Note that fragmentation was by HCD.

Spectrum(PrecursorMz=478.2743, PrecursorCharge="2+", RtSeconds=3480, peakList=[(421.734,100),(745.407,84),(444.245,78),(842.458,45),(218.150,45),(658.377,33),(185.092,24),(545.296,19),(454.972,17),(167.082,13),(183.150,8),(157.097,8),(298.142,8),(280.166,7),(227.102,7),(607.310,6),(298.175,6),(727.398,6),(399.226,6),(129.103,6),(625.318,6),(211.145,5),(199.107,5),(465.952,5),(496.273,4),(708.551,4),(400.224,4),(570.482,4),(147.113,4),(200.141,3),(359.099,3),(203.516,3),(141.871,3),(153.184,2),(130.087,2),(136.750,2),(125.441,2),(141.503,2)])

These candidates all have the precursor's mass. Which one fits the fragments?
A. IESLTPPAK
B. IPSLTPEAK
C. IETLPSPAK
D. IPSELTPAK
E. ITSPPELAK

B, IPSLTPEAK. The matched b and y ions number 4 for A, 10 for B, 4 for C, 8 for D and 7 for E.

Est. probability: 0.90
Peak assignments:
* 129.103 = y1-H2O
* 130.087 = y1-NH3
* 147.113 = y1
* 157.097 = int(PS-CO)
* 167.082 = int(PS-H2O)
* 183.150 = a2
* 185.092 = int(PS)
* 199.107 = int(TP)
* 200.141 = y2-H2O
* 211.145 = b2
* 218.150 = y2
* 227.102 = int(PE)
* 280.166 = b3-H2O
* 298.142 = int(PEA)
* 298.175 = b3
* 399.226 = int(PSLT)
* 421.734 = y8 2+
* 444.245 = y4
* 496.273 = int(PSLTP)
* 545.296 = y5
* 625.318 = int(PSLTPE)
* 658.377 = y6
* 727.398 = y7-H2O
* 745.407 = y7
* 842.458 = y8